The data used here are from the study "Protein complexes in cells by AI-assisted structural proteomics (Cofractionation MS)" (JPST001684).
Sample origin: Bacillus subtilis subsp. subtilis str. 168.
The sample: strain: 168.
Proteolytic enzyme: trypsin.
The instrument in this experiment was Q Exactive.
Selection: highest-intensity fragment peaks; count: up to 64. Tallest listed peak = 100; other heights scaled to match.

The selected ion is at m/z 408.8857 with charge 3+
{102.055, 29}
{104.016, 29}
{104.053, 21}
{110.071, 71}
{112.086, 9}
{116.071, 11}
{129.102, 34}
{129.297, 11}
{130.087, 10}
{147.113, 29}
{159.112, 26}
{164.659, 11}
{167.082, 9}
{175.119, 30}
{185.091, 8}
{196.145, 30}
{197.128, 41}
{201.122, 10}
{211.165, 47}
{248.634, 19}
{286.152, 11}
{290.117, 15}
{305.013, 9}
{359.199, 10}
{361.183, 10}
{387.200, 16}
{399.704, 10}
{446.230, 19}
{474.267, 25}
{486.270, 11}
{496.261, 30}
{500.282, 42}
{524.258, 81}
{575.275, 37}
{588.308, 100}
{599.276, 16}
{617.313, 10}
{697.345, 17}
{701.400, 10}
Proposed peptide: RETHINLGRE
How sure: 99%
Elemental formula: C50H85N19O17; Precursor mass error: -1.5 ppm; Explained intensity: 42%; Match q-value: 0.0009; Organism: Bacillus subtilis
What each peak is: y5 at 588.308; b4 at 524.258; imm H at 110.071; a4 at 496.261; imm E at 102.055; y4 at 474.267; b3 at 387.200; b2 at 286.152; y6 at 701.400; y3 at 361.183; a3 at 359.199; imm R-NH3 at 112.086